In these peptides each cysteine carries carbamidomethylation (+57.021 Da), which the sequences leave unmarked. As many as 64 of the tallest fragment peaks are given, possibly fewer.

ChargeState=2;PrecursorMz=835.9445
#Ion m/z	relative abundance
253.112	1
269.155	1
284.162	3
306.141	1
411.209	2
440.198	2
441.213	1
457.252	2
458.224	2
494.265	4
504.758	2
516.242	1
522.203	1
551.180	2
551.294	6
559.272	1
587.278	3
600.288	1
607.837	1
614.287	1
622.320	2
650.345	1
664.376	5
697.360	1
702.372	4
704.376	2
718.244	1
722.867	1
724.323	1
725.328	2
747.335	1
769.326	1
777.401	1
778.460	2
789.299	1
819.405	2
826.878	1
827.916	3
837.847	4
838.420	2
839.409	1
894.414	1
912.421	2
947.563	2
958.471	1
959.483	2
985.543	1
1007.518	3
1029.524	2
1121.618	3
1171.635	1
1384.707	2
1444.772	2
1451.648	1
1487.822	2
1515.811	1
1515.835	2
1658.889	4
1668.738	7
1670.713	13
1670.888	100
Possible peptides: {"KAEEEHLGILGPQLH": "90%"}
Modifications: none
Theoretical neutral mass: 1669.8788 Da
Cleavages seen: 6 of 14
Protein match: Ceruloplasmin (CP, P00450)
Location: 799-813
Organism: Homo sapiens
Measured neutral mass: 1669.874 Da
Cleavage: one end was not made by the enzyme
Stretches of unproven order: K1-E4, E5-H6, L7-I9, P12-L14
Annotation:
b4 458.224
y4 494.265
y5 551.294
y6 664.376
b6 724.323
b7-H2O 819.405
y9 947.563
b9 1007.518
b13-H2O 1384.707
a14 1487.822
b14 1515.811
parent 1670.888

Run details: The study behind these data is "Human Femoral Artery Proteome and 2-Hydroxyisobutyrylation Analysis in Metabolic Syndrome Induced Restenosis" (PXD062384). In terms of species, the sample is from Homo sapiens. Proteins were digested with trypsin. The peptides were measured on timsTOF Pro. Multiply charged fragments may be listed at their singly charged m/z, since the data were charge-deconvoluted.